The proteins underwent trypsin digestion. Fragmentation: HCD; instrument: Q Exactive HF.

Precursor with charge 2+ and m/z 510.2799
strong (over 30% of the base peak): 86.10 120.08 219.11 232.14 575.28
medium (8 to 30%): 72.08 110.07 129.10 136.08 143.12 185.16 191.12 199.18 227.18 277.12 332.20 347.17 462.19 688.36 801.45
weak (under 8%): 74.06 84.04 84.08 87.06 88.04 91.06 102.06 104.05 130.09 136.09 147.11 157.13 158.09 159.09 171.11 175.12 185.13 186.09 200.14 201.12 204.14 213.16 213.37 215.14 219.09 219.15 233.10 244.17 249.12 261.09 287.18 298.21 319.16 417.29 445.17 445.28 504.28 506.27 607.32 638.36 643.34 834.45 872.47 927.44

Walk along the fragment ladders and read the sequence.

Precursor: m/z 510.2799; charge: 2+; neutral mass: 1018.545 Da.

y series, read from the C-terminus, starting from water plus a proton (19.018):
y1 175.12: +156.10 = R
y2 232.14: +57.02 = G
y3 347.17: +115.03 = D
y4 462.19: +115.02 = tentatively D
y5 575.28: +113.09 = L/I
y6 688.36: +113.08 = L/I
y7 801.45: +113.09 = L/I
Beyond the last y ion, up to the whole peptide (MH+): 218.10 = a gap, perhaps A + F

With a proton (1.007) as the starting point, the b ladder from the N-terminus reads:
b2 219.11: +218.10 = a gap, perhaps A + F
b3 332.20: +113.09 = L/I
b4 445.28: +113.08 = L/I

Together the steps give (218.10 Da)LLL(115.02 Da)DGR, with each open stretch written as its mass. Leu and Ile weigh the same, so both are written L.

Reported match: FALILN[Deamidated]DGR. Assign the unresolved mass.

- FA: calculated 218.106, observed 218.10
- N[Deamidated]: calculated 115.027, observed 115.02
The whole peptide comes to 1018.545 Da, against 1018.545 measured.

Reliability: 99%
Annotation:
L/I immonium 86.10
D immonium 88.04
F immonium 120.08
internal AL-28 157.13
y1-17 158.09
y1 175.12
internal AL 185.13
a2 191.12
internal LI-28 199.18
b2 219.11
internal LI 227.18
y2 232.14
internal ALI 298.21
b3 332.20
y3 347.17
a4 417.29
y4-17 445.17
b4 445.28
y4 462.19
y5 575.28
y6 688.36
y7 801.45